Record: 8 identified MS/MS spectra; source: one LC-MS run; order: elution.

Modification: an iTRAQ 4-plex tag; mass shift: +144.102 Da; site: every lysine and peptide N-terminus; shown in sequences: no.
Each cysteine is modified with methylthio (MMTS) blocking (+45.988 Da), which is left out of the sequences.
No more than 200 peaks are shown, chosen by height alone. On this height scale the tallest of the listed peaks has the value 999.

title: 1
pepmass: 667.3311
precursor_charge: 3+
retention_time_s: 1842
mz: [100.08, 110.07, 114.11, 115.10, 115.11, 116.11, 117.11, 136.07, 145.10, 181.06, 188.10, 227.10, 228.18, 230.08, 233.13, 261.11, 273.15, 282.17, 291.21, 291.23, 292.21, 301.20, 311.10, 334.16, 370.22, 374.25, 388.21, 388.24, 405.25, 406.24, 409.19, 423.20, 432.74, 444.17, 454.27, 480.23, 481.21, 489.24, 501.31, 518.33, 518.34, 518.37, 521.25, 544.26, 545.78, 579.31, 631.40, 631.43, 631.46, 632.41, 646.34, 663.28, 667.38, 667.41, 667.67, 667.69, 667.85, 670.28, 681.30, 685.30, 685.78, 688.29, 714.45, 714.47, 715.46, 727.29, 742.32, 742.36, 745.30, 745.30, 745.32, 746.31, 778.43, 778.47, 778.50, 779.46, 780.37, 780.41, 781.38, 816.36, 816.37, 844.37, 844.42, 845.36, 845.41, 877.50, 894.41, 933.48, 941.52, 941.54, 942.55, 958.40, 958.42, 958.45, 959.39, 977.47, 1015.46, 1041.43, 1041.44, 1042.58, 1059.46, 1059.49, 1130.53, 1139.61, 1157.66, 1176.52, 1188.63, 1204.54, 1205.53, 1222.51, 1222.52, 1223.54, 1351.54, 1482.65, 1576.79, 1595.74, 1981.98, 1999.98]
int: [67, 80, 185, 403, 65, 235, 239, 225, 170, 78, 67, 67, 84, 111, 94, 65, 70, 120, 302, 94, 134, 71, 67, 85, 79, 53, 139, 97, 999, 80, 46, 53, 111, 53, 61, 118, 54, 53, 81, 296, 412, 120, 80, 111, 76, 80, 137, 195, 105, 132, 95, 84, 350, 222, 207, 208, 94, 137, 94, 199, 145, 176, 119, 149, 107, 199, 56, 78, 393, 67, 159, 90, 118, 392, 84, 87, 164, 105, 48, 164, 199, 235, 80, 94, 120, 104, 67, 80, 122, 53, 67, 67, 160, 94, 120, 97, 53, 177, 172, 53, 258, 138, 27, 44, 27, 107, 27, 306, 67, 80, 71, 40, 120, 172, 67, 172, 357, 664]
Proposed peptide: HM[Oxidation]DGSGVNTYM[Oxidation]LINK
Assignment confidence: 99%
Could also be: none
Peaks accounted for: 405.25 y2, 518.34 y3, 631.43 y4, 778.47 y5, 941.52 y6, 1042.58 y7, 282.17 b1, 688.29 b5, 745.30 b6, 844.37 b7, 958.42 b8, 1059.46 b9, 1222.52 b10, 685.30 b11++, 1482.65 b12, 1595.74 b13, 388.24 y2-NH3, 501.31 y3-NH3, 1139.61 y8-NH3, 480.23 b3-CH4SO, 670.28 b5-H2O, 727.29 b6-H2O, 780.37 b7-CH4SO, 1041.44 b9-H2O, 1204.54 b10-H2O, 1351.54 b11-H2O, 816.37 a7, 1999.98 p, 114.11 reporter, 115.10 reporter, 115.11 reporter, 116.11 reporter, 117.11 reporter, 781.38 b7-CH4SO M+1, 1205.53 b10-H2O M+1

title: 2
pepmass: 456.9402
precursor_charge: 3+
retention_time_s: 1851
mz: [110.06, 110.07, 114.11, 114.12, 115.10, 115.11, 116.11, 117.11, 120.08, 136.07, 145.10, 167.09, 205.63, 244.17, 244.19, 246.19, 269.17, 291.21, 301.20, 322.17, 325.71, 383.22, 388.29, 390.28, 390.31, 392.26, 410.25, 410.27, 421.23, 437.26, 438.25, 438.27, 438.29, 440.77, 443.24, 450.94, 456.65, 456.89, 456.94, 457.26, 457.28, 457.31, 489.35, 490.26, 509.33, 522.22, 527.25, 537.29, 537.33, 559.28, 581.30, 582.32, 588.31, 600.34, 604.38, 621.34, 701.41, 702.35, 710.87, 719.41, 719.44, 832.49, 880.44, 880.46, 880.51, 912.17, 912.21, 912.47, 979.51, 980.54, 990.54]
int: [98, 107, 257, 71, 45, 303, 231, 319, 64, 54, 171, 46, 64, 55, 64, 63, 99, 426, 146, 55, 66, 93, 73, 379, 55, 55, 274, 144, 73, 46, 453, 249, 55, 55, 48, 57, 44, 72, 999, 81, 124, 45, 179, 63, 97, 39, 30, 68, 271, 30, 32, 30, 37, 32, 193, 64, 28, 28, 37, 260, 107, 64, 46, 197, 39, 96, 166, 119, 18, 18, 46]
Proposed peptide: VGHVIDDVVK
Assignment confidence: 99%
Could also be: none
Peaks accounted for: 291.21 y1, 390.28 y2, 489.35 y3, 604.38 y4, 719.41 y5, 832.49 y6, 301.20 b2, 438.25 b3, 537.33 b4, 269.17 b4++, 325.71 b5++, 383.22 b6++, 880.46 b7, 490.26 b8++, 410.27 a3, 509.33 a4, 450.94 p-H2O+++, 456.94 p+++, 110.07 imm(H), 114.11 reporter, 114.12 reporter, 115.11 reporter, 116.11 reporter, 117.11 reporter

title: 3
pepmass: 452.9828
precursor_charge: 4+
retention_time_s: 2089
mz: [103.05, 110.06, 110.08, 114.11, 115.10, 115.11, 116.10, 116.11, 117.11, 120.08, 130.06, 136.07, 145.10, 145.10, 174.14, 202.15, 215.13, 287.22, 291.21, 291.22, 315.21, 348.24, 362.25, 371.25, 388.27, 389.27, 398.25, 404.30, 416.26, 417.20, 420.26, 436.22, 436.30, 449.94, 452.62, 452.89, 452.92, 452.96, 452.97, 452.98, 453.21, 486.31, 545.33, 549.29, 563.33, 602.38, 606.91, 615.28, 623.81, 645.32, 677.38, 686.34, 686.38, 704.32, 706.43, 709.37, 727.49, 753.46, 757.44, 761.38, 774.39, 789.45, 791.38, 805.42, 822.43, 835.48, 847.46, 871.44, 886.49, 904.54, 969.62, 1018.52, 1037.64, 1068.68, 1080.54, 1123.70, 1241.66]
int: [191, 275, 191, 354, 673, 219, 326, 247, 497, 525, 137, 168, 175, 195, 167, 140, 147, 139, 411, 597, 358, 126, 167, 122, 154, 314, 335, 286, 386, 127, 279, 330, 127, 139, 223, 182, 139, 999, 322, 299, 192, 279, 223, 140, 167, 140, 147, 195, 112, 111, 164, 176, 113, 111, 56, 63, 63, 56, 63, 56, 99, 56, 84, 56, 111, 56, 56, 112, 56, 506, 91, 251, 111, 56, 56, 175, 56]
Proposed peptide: GLTFNNFGQHEEK
Assignment confidence: 99%
Could also be: none
Peaks accounted for: 420.26 y2, 549.29 y3, 871.44 y6, 436.22 y6++, 1018.52 y7, 315.21 b2, 416.26 b3, 563.33 b4, 677.38 b5, 615.28 y9-NH3++, 398.25 b3-H2O, 545.33 b4-H2O, 774.39 b6-NH3, 686.34 b11-H2O++, 174.14 a1, 287.22 a2, 388.27 a3, 120.08 imm(F), 114.11 reporter, 115.10 reporter, 115.11 reporter, 116.10 reporter, 116.11 reporter, 117.11 reporter

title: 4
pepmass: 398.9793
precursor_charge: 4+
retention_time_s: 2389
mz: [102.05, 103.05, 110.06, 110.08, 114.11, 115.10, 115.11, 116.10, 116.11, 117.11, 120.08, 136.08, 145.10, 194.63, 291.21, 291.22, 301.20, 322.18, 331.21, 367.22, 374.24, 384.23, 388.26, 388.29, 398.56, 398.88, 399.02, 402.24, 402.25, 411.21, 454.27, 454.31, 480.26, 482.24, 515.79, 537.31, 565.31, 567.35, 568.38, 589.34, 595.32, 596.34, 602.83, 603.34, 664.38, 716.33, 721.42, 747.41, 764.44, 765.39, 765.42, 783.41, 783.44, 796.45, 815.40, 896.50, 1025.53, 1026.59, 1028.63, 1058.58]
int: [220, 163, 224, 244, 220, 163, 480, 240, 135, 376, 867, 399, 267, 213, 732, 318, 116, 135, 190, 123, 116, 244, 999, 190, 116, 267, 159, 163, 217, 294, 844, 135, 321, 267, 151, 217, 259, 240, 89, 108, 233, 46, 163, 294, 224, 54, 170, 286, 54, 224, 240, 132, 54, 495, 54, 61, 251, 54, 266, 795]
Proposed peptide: VSAYVTHGVFPK
Assignment confidence: 99%
Could also be: none
Peaks accounted for: 388.26 y2, 596.34 y9++, 331.21 b2, 402.25 b3, 565.31 b4, 664.38 b5, 765.42 b6, 480.26 b8++, 1058.58 b9, 603.34 b10++, 384.23 b3-H2O, 747.41 b6-H2O, 136.08 imm(Y), 114.11 reporter, 115.11 reporter, 116.10 reporter, 116.11 reporter, 117.11 reporter

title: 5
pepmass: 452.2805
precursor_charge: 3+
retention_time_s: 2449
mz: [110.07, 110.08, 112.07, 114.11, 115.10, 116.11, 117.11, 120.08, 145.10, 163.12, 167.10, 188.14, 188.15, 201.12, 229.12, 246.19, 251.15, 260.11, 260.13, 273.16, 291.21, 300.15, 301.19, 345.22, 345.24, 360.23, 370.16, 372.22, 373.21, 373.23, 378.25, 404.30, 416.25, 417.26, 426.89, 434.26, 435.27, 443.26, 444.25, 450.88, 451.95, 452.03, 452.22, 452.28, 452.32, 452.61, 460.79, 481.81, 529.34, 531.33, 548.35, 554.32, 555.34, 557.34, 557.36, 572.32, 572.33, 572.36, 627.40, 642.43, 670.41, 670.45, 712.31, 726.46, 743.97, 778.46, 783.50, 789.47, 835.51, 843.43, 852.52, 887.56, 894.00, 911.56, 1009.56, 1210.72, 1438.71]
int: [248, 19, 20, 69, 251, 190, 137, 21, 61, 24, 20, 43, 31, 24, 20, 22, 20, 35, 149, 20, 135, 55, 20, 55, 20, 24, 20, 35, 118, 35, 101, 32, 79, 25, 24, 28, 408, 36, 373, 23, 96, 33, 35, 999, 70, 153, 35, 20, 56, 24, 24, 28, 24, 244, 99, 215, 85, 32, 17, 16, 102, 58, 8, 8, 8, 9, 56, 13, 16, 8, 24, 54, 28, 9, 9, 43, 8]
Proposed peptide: DLALIIHGSK
Assignment confidence: 99%
Could also be: none
Peaks accounted for: 291.21 y1, 378.25 y2, 435.27 y3, 572.33 y4, 911.56 y7, 548.35 y9++, 260.13 b1, 373.21 b2, 444.25 b3, 557.34 b4, 670.41 b5, 783.50 b6, 460.79 b7++, 360.23 y2-H2O, 417.26 y3-H2O, 554.32 y4-H2O, 345.22 a2, 416.25 a3, 529.34 a4, 642.43 a5, 452.28 p+++, 114.11 reporter, 115.10 reporter, 116.11 reporter, 117.11 reporter, 452.61 p+++ M+1

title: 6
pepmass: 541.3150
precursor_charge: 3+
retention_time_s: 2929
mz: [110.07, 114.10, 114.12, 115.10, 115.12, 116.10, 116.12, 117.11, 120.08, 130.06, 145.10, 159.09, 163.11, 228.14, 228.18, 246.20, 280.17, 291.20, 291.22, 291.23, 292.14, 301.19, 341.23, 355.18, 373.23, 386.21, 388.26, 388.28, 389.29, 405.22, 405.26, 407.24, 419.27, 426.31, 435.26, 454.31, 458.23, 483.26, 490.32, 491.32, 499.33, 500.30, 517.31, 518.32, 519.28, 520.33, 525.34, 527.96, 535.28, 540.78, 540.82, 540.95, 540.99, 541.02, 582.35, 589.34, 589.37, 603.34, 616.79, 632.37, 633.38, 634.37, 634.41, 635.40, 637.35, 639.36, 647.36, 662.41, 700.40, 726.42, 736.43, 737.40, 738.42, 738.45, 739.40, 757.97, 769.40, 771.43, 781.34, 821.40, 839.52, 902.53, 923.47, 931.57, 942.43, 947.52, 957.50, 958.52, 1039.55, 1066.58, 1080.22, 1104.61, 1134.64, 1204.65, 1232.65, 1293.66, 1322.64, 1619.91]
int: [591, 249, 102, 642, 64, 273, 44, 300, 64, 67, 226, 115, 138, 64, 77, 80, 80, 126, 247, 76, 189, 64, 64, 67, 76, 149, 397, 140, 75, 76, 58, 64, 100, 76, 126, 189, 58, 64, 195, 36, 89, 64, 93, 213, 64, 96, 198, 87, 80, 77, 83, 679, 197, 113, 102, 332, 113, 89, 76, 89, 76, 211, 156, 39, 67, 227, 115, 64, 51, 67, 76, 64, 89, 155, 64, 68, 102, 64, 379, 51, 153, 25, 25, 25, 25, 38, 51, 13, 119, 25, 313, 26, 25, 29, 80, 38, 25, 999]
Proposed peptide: VYLNHIVGFGSK
Assignment confidence: 90%
Could also be: none
Peaks accounted for: 291.22 y1, 639.36 y5, 738.42 y6, 407.24 b2, 520.33 b3, 634.37 b4, 771.43 b5, 386.21 b5++, 114.10 reporter, 114.12 reporter, 115.10 reporter, 115.12 reporter, 116.10 reporter, 116.12 reporter, 117.11 reporter

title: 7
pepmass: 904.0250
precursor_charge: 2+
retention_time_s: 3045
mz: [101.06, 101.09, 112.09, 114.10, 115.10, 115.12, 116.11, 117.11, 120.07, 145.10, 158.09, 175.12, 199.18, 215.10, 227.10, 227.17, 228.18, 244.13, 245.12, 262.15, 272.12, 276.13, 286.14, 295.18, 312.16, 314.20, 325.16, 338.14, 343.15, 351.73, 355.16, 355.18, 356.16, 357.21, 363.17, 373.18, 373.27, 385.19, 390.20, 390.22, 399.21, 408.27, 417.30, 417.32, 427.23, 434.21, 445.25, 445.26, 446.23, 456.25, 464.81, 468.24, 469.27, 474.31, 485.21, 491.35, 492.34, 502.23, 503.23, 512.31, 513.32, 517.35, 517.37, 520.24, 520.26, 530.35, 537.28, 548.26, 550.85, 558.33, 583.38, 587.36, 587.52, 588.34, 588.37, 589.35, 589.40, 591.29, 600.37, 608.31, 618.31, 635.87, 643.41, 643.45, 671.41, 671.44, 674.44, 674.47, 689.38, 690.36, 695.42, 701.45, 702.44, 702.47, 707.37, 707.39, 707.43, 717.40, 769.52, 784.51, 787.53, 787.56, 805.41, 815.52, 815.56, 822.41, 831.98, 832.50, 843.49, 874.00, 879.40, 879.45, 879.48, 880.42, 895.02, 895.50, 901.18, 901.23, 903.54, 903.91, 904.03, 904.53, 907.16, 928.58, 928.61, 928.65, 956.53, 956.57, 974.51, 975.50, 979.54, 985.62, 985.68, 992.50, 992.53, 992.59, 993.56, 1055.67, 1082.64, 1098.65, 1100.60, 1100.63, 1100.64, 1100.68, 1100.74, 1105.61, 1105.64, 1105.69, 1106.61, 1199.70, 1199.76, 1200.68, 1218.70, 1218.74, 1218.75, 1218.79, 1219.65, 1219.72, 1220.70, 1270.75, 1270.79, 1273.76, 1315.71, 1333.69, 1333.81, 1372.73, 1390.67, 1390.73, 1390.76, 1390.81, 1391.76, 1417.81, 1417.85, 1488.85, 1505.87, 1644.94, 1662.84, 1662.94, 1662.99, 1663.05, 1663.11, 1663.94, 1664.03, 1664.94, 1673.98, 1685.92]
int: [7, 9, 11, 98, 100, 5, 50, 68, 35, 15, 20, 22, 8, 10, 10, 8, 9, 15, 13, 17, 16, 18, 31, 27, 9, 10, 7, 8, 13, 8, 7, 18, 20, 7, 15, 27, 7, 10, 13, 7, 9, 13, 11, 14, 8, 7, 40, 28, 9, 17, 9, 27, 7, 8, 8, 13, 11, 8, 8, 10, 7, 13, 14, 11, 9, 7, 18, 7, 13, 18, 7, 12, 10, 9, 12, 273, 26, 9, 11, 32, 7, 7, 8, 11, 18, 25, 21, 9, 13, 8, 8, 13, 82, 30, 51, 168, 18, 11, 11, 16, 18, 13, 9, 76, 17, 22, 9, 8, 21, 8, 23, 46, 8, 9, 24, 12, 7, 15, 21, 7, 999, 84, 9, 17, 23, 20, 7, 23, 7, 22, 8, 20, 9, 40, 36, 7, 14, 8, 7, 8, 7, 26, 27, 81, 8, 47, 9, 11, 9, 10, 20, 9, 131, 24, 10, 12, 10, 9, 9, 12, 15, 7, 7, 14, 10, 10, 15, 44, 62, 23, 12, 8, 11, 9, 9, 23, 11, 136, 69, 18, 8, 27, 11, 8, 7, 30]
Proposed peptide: KGDLLLGDVAFQSR
Assignment confidence: 99%
Could also be: none
Peaks accounted for: 262.15 y2, 390.20 y3, 537.28 y4, 608.31 y5, 707.39 y6, 822.41 y7, 879.45 y8, 992.50 y9, 1105.61 y10, 1218.70 y11, 1333.69 y12, 1390.73 y13, 589.35 b3, 702.44 b4, 815.52 b5, 928.61 b6, 985.62 b7, 1100.64 b8, 600.37 b9++, 1270.75 b10, 635.87 b10++, 1417.85 b11, 245.12 y2-NH3, 373.18 y3-NH3, 520.26 y4-NH3, 591.29 y5-NH3, 689.38 y6-H2O, 690.36 y6-NH3, 974.51 y9-H2O, 975.50 y9-NH3, 1200.68 y11-H2O, 1315.71 y12-H2O, 1372.73 y13-H2O, 1082.64 b8-H2O, 787.53 a5, 895.02 p-H2O++, 895.50 p-NH3++, 215.10 internal DV, 286.14 internal GDL, 112.09 imm(R-NH3), 114.10 reporter, 115.10 reporter, 115.12 reporter, 116.11 reporter, 117.11 reporter, 1106.61 y10 M+1

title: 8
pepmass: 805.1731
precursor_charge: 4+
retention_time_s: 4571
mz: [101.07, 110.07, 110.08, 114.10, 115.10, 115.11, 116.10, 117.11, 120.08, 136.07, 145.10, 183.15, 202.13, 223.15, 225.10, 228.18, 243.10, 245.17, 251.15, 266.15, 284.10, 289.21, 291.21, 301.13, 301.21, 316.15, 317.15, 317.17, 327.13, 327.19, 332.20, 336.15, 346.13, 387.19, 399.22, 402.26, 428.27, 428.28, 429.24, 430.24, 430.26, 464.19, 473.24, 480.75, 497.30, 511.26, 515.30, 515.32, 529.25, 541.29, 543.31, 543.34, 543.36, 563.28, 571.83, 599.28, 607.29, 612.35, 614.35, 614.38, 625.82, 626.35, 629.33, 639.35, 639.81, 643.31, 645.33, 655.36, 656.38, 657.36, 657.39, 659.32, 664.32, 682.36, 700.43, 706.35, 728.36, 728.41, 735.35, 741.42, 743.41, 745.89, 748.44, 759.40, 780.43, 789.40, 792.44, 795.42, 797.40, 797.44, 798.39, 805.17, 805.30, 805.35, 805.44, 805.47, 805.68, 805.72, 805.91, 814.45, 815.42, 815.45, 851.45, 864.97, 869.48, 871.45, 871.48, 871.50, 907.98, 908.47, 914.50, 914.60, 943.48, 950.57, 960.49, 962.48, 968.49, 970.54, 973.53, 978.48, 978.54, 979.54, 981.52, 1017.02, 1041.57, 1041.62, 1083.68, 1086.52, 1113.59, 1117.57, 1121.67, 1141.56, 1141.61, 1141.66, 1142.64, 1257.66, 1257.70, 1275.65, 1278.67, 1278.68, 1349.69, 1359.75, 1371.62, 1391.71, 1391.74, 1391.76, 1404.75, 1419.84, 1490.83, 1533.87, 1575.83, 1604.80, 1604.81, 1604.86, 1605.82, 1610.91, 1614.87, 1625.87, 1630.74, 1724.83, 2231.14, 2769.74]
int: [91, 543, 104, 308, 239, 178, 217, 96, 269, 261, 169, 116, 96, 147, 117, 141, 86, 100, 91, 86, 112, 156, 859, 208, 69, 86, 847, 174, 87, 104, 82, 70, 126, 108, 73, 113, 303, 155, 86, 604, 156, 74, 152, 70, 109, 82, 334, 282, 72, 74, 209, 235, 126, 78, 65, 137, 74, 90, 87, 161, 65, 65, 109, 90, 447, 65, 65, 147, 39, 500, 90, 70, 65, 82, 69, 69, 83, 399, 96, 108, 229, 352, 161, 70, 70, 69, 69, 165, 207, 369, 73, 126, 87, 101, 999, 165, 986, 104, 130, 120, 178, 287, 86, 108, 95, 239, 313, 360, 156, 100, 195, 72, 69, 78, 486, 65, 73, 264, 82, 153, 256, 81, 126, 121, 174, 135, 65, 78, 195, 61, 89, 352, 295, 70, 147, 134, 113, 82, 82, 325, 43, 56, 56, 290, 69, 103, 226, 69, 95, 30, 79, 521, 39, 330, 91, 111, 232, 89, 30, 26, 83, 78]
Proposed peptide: GDLLNASYYHIVNPLFNTAVGAEVSHK
Assignment confidence: 99%
Could also be: none
Peaks accounted for: 291.21 y1, 428.27 y2, 515.30 y3, 614.38 y4, 743.41 y5, 814.45 y6, 871.48 y7, 970.54 y8, 1041.57 y9, 1142.64 y10, 202.13 b1, 317.15 b2, 430.24 b3, 657.36 b5, 728.41 b6, 815.45 b7, 1141.56 b9, 639.81 b10++, 1391.71 b11, 745.89 b12++, 1604.80 b13, 851.45 b14++, 907.98 b15++, 981.52 b16++, 497.30 y3-H2O, 399.22 y6-NH3++, 639.35 b5-H2O, 797.44 b7-H2O, 960.49 b8-H2O, 2231.14 b19-NH3, 805.17 p++++, 225.10 internal SH, 251.15 internal HI, 301.13 internal YH, 316.15 internal EVS, 387.19 internal AEVS, 464.19 internal YYH, 114.10 reporter, 115.11 reporter, 116.10 reporter, 117.11 reporter

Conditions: The sample originates from Arabidopsis thaliana. Root membrane proteins were digested with trypsin, labelled with iTRAQ 4-plex and fractionated by SCX. LC-MS/MS ran on a Waters Q-TOF Premier (replicate 1) or an AB SCIEX TripleTOF 5600 (replicates 2 and 3). Sample conditions: material: root; fraction: SCX fraction 48. The peptides come from proteins digested with trypsin. Instrument of acquisition: TripleTOF 5600.